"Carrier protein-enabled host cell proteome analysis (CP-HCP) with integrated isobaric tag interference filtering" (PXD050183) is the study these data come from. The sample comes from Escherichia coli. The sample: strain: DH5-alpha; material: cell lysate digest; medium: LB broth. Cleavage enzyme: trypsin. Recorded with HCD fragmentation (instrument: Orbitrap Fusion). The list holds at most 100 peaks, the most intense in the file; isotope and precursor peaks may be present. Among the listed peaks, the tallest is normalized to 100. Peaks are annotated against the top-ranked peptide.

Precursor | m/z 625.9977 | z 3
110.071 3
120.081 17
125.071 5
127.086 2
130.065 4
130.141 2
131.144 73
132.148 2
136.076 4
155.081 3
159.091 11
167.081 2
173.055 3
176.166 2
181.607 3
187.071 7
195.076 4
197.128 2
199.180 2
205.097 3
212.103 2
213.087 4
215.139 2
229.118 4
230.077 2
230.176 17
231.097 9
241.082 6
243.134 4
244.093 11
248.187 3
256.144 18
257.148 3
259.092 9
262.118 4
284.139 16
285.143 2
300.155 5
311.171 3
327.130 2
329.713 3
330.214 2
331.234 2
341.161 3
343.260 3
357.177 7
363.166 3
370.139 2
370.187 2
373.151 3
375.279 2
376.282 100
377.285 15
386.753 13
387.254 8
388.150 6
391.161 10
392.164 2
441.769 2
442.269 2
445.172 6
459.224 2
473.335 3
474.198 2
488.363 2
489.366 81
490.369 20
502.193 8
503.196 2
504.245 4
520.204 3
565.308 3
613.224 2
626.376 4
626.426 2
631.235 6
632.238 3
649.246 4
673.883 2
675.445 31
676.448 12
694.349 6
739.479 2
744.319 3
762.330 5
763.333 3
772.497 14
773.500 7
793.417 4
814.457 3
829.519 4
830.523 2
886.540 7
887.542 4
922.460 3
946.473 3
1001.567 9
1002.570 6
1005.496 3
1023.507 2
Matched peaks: 376.282 y(1) | 489.366 y(2) | 675.445 y(3) | 772.497 y(4) | 386.753 y(4)²⁺ | 829.519 y(5) | 886.540 y(6) | 1001.567 y(7) | 259.092 b(2) | 520.204 b(5) | 649.246 b(6) | 762.330 b(7) | 329.713 y(3)-NH3²⁺ | 241.082 b(2)-H2O | 388.150 b(3)-H2O | 445.172 b(4)-H2O | 502.193 b(5)-H2O | 631.235 b(6)-H2O | 744.319 b(7)-H2O | 231.097 a(2) | 127.086 GP-CO internal | 155.081 GP internal | 173.055 DG internal | 187.071 GE internal | 205.097 FG internal | 212.103 GGP internal | 215.139 EL-CO internal | 229.118 ID internal | 230.077 DGG internal | 243.134 EL internal | 244.093 GGE internal | 256.144 PW-CO internal | 262.118 FGG internal | 284.139 PW internal | 300.155 GEL internal | 327.130 DGGP internal | 341.161 GPW internal | 357.177 GGEL internal | 391.161 EFGG internal | 120.081 Imm-F | 159.091 Imm-W | 130.141 reporter | 131.144 reporter | 132.148 reporter+i | 257.148 PW-CO internal+i | 285.143 PW internal+i | 330.214 y(3)-NH3²⁺+i | 377.285 y(1)+i | 387.254 y(4)²⁺+i | 392.164 EFGG internal+i | 490.369 y(2)+i | 503.196 b(5)-H2O+i | 632.238 b(6)-H2O+i | 676.448 y(3)+i | 763.333 b(7)+i | 773.500 y(4)+i | 830.523 y(5)+i | 887.542 y(6)+i | 1002.570 y(7)+i
Peptide: EEFGGELIDGGPWLK[TMT6plex]
Probability correct: 99%
Other candidates: none in contention
Theoretical neutral mass: 1874.9617 Da
Error: +5.1 ppm
Share of listed intensity explained: 83%
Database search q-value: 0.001
Neutral mass: 1874.971 Da
Residues the ladder does not order: F3-G5